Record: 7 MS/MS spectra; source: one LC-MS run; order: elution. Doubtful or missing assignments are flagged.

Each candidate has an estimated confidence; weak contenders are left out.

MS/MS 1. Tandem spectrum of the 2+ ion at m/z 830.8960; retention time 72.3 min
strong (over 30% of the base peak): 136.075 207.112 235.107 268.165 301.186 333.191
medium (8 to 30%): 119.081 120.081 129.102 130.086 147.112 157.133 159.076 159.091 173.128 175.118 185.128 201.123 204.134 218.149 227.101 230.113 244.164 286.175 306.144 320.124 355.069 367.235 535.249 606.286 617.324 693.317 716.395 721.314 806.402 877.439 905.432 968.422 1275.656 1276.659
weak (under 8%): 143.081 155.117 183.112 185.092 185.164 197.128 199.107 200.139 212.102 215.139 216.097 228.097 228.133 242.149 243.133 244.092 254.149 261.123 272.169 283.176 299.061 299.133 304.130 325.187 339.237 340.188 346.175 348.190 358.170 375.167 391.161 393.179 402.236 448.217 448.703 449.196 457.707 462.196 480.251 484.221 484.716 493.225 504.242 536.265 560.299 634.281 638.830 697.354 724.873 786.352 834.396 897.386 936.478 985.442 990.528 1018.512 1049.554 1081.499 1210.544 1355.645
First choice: YAASS(fo)YLALSASDWK
Probability correct: 55%
Other possibilities: YAASSYLALS(fo)ASDWK - 5%
Localization is not certain.
Observed mass: 1659.777 Da
Peaks accounted for (best match): y1 +K = 147.11 | y2 +W = 333.19 | y3 +D = 448.22 | y4 +S = 535.25 | y5 +A = 606.29 | y6 +S = 693.32 | y7 +L = 806.40 | y8 +A = 877.44 | y9 +L = 990.53 | y12 +SS(fo)Y = 1355.65 | b2 +YA = 235.11 | b3 +A = 306.14 | b4 +S = 393.18 | y1-H2O = 129.10 | y1-NH3 = 130.09 | b4-H2O = 375.17 | a2 = 207.11 | AAS-H2O internal = 212.10 | AAS internal = 230.11 | YLA internal = 348.19 | Y immonium = 136.08 | W immonium = 159.09

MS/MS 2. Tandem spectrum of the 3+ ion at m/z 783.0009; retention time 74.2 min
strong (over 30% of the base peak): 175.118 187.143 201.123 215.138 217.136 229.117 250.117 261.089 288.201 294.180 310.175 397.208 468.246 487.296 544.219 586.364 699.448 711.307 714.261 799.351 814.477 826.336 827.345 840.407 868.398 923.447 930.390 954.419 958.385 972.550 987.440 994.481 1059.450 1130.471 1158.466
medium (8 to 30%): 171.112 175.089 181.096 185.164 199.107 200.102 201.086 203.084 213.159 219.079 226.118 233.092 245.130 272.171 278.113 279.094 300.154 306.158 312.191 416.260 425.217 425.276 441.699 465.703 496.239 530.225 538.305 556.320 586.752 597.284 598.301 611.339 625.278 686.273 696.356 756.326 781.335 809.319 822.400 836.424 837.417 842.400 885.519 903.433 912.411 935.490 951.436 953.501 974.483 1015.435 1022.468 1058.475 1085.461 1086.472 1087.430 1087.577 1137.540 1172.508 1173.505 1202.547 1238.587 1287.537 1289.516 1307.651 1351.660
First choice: AS(fo)SHSTDLMEAMAM(ox)GSVEASYK
Probability correct: 25%
Other possibilities: ASS(fo)HSTDLMEAMAM(ox)GSVEASYK - 25%; ASSHS(fo)TDLMEAMAM(ox)GSVEASYK - 25%; ASSHST(fo)DLMEAMAM(ox)GSVEASYK - 10%
Localization is not certain.
Protein's organism: Sus scrofa; Observed mass: 2345.981 Da
Peaks accounted for (best match): y2 +YK = 310.18 | y3 +S = 397.21 | y3++ = 199.11 | y4 +A = 468.25 | y5 +E = 597.28 | y6 +V = 696.36 | y8 +GS = 840.41 | y9 +M(ox) = 987.44 | y10 +A = 1058.48 | b7 = 714.26 | b8 +L = 827.35 | b9 +M = 958.39 | b10 +E = 1087.43 | b10++ = 544.22 | b11 +A = 1158.47 | b12 +M = 1289.52 | y8-H2O = 822.40 | y9-CH4SO = 923.45 | y10-CH4SO = 994.48 | y11-NH3++ = 586.75 | a7 = 686.27 | a8 = 799.35 | a9 = 930.39 | a11 = 1130.47 | VEA internal = 300.15

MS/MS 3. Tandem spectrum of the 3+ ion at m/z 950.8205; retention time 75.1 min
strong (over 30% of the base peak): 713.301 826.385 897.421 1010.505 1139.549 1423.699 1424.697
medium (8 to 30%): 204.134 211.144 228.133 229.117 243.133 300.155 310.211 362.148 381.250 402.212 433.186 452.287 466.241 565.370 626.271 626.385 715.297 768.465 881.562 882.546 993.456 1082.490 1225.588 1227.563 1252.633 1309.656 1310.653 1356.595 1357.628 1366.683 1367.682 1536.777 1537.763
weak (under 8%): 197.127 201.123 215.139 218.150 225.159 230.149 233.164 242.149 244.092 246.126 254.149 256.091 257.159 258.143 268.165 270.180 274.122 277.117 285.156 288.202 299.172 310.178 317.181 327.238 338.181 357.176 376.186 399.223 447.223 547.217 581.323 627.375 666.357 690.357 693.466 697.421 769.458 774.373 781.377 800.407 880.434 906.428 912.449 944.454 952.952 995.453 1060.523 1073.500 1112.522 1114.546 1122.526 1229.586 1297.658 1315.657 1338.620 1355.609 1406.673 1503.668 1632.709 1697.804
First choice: STKPIVAAIN(deam)GTC(cam)LGGGLELAISC(cam)QYR
Probability correct: 90%
Other possibilities: none
Mass error: -0.7 ppm; Backbone bonds with an ion: 17 of 26; Observed mass: 2849.440 Da
Peaks accounted for: y2 +YR = 338.18 | y3 +Q = 466.24 | y4 +C(cam) = 626.27 | y5 +S = 713.30 | y6 +I = 826.39 | y7 +A = 897.42 | y8 +L = 1010.51 | y9 +E = 1139.55 | y10 +L = 1252.63 | y11 +G = 1309.66 | y12 +G = 1366.68 | y13 +G = 1423.70 | y14 +L = 1536.78 | b3 +STK = 317.18 | b6 +PIV = 626.39 | b7 +A = 697.42 | b8 +A = 768.47 | y9-NH3 = 1122.53 | y13-NH3 = 1406.67 | b3-H2O = 299.17 | b3-NH3 = 300.16 | IS internal = 201.12 | PI internal = 211.14 | LE-CO internal = 215.14 | LGG internal = 228.13 | IN(deam) internal = 229.12 | TK internal = 230.15 | VAA internal = 242.15 | LE internal = 243.13 | C(cam)L-CO internal = 246.13 | C(cam)L internal = 274.12 | LGGG internal = 285.16 | PIV internal = 310.21 | AIN(deam)G internal = 357.18 | PIVA internal = 381.25 | PIVAA internal = 452.29 | PIVAAI internal = 565.37 | y11 isotope = 1310.65 | y12 isotope = 1367.68 | y13 isotope = 1424.70

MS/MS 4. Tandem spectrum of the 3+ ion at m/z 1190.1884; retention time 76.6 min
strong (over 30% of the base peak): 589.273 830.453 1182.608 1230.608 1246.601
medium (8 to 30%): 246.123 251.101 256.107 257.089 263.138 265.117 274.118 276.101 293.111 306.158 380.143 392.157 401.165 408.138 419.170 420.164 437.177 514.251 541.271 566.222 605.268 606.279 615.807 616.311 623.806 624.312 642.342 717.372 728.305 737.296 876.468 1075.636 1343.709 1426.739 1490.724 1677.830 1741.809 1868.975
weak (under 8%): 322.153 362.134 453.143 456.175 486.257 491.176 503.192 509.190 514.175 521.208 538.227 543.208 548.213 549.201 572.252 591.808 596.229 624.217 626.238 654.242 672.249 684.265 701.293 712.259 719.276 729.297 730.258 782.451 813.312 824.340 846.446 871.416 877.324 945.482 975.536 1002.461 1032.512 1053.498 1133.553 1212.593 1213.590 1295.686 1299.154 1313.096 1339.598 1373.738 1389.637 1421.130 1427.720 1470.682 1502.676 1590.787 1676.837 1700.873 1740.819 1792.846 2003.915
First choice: WSYEYTDYEDLTFDSYM(ox)IPTSDLKPGEMR
Probability correct: 99%
Other possibilities: none
Mass error: +1.7 ppm; Backbone bonds with an ion: 14 of 28; Observed mass: 3567.543 Da
Peaks accounted for: y2 +MR = 306.16 | y5 +PGE = 589.27 | y6 +K = 717.37 | y7 +L = 830.45 | y8 +D = 945.48 | y9 +S = 1032.51 | y10 +T = 1133.55 | y11 +P = 1230.61 | y11++ = 615.81 | y12 +I = 1343.71 | y13 +M(ox) = 1490.72 | y15 +SY = 1740.82 | b2 +WS = 274.12 | b3 +Y = 437.18 | b4 +E = 566.22 | y5-NH3 = 572.25 | y11-H2O = 1212.59 | y11-NH3 = 1213.59 | b2-H2O = 256.11 | b3-H2O = 419.17 | b4-H2O = 548.21 | a2 = 246.12 | a4 = 538.23 | SYE-H2O internal = 362.13 | SYE internal = 380.14 | PTSD internal = 401.17 | DYE internal = 408.14 | YEY internal = 456.18 | PTSDL internal = 514.25 | SYEY internal = 543.21 | PTSDLK internal = 642.34 | y11++ isotope = 616.31 | y15 isotope = 1741.81

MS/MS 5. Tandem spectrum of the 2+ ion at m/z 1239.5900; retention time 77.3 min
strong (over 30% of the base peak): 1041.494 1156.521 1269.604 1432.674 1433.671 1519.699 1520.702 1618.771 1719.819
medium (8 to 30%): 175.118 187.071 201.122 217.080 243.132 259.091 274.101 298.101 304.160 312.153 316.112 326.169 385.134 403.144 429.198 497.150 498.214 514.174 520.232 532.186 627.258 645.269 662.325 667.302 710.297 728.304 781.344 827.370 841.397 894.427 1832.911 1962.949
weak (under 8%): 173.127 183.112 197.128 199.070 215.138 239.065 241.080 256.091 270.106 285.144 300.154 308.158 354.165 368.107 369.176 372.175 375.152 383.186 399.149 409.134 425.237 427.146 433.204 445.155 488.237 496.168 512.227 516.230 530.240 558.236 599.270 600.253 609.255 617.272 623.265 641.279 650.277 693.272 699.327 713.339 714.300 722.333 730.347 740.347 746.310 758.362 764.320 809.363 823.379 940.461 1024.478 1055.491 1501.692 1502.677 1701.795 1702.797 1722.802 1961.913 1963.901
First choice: ISEGEELTVSYIDFLNFSEER isolated at M+1
Probability correct: 99%
Other possibilities: none
Backbone bonds with an ion: 17 of 20; Observed mass: 2477.165 Da (M+1 peak)
Peaks accounted for: y1 +R = 175.12 | y2 +E = 304.16 | y3 +E = 433.20 | y4 +S = 520.23 | y5 +F = 667.30 | y6 +N = 781.34 | y7 +L = 894.43 | y8 +F = 1041.49 | y9 +D = 1156.52 | y10 +I = 1269.60 | y11 +Y = 1432.67 | y12 +S = 1519.70 | y13 +V = 1618.77 | y14 +T = 1719.82 | y15 +L = 1832.91 | b2 +IS = 201.12 | b5 +EGE = 516.23 | b6 +E = 645.27 | y5-NH3 = 650.28 | y6-NH3 = 764.32 | y8-NH3 = 1024.48 | y12-H2O = 1501.69 | y12-NH3 = 1502.68 | y14-H2O = 1701.80 | y14-NH3 = 1702.80 | b2-H2O = 183.11 | b3-H2O = 312.15 | b4-H2O = 369.18 | b5-H2O = 498.21 | b6-H2O = 627.26 | b7-H2O = 740.35 | b8-H2O = 841.40 | b9-H2O = 940.46 | a2 = 173.13 | a5 = 488.24 | a6 = 617.27 | EG internal = 187.07 | LT-H2O internal = 197.13 | SE-H2O internal = 199.07 | LT internal = 215.14 | SE internal = 217.08 | EE-H2O internal = 241.08 | EL internal = 243.13 | SEG-H2O internal = 256.09 | EE internal = 259.09 | SEG internal = 274.10 | EGE-H2O internal = 298.10 | EGE internal = 316.11 | EEL-H2O internal = 354.17 | EEL internal = 372.18 | SEGE internal = 403.14 | GEEL internal = 429.20 | EGEE internal = 445.16 | y11 isotope = 1433.67 | y12 isotope = 1520.70

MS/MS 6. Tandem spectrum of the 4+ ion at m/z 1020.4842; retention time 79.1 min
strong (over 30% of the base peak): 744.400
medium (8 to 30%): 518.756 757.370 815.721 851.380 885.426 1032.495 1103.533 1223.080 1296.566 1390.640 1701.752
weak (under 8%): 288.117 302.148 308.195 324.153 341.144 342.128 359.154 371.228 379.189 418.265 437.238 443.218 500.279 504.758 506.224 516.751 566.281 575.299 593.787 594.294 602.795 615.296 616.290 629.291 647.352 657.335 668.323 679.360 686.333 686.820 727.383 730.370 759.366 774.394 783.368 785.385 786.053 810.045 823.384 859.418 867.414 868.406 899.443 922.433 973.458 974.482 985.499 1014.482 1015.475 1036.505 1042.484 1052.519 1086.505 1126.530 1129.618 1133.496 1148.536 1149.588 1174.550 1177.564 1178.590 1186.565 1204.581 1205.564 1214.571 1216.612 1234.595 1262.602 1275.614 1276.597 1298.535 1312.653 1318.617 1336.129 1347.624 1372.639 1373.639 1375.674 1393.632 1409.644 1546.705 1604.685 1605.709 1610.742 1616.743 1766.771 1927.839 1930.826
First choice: TLAPSSEAEVAPVPVKDMGIM(ox)WTQEETSEDSQLESLR isolated at M+2
Probability correct: 15%
Other possibilities: TLAPSSEAEVAPVPVKDM(ox)GIMWTQEETSEDSQLESLR isolated at M+2 - 15%; TLAPSSEAEVAPVPVKDM(ox)GIMWTQ(deam)EETSEDSQLESLR isolated at M+1 - 10%
Observed mass: 4077.908 Da (M+2 peak)
Peaks accounted for (best match): y12 = 1393.63 | y27++ = 1546.71 | b7 = 686.33 | b8 +A = 757.37 | b10 +EV = 985.50 | b7-H2O = 668.32 | b9-H2O = 868.41 | b23-NH3++ = 1205.56 | precursor-H2O++++ = 1015.48

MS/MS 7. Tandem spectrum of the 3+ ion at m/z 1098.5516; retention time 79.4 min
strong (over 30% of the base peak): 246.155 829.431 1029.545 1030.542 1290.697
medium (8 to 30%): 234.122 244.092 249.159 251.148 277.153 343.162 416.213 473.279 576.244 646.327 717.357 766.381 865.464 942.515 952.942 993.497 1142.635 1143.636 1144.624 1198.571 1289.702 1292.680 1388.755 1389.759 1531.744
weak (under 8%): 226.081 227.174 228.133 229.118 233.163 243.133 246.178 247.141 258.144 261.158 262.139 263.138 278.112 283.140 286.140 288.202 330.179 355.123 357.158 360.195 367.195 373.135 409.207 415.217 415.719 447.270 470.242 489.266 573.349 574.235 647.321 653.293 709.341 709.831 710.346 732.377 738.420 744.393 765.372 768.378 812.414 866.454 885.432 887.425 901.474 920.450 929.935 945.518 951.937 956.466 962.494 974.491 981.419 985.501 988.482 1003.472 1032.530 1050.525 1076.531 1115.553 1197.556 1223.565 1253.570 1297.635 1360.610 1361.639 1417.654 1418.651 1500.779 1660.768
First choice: IHPVSTMVQGM(ox)YGIENEVFLSLPC(cam)VLNAR isolated at M+3
Probability correct: 98%
Other possibilities: none
Backbone bonds with an ion: 20 of 28; Observed mass: 3292.633 Da (M+3 peak)
Peaks accounted for: y2 +AR = 246.16 | y3 +N = 360.20 | y4 +L = 473.28 | y6 +C(cam)V = 732.38 | y7 +P = 829.43 | y7++ = 415.22 | y8 +L = 942.52 | y9 +S = 1029.55 | y10 +L = 1142.64 | y11 +F = 1289.70 | y12 +V = 1388.76 | b2 +IH = 251.15 | b4 +PV = 447.27 | b7 +STM = 766.38 | b8 +V = 865.46 | b9 +Q = 993.50 | b10 +G = 1050.53 | b11 +M(ox) = 1197.56 | b12 +Y = 1360.61 | b13 +G = 1417.65 | b13++ = 709.34 | b16++ +IEN = 887.43 | b17++ +E = 951.94 | y7-NH3 = 812.41 | y13-NH3 = 1500.78 | b10-H2O = 1032.53 | EN-H2O internal = 226.08 | VQ internal = 228.13 | EV internal = 229.12 | FL-CO internal = 233.16 | IE internal = 243.13 | EN internal = 244.09 | VF internal = 247.14 | FL internal = 261.16 | NEV internal = 343.16 | ENE-H2O internal = 355.12 | PC(cam)V internal = 357.16 | ENE internal = 373.14 | LPC(cam)V internal = 470.24 | EVFL internal = 489.27 | y7++ isotope = 415.72 | y9 isotope = 1030.54 | y10 isotope = 1143.64 | y11 isotope = 1290.70 | y12 isotope = 1389.76 | b13 isotope = 1418.65

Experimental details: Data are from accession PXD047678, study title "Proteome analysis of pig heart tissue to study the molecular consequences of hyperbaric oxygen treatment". Taxon: Sus scrofa domesticus. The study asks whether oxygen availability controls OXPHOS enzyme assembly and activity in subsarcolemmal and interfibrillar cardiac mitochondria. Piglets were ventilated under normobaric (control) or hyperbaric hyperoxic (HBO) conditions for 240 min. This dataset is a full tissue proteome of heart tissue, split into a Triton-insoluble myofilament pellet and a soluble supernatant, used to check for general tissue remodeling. Heart tissue minced, Triton X-100 extraction into pellet (myofilaments) and supernatant, SDS solubilisation, FASP digestion, C18/SCX stage-tip fractionation; nanoLC-MS/MS on Q Exactive, C18 column, data-dependent acquisition, positive mode. Experimental condition: material: heart tissue (left ventricle); treatment: control (normobaric ventilation); extract: Triton X-100 insoluble pellet (myofilaments). Peptides were produced with trypsin as the protease. The instrument was Q Exactive, and the fragmentation method was HCD.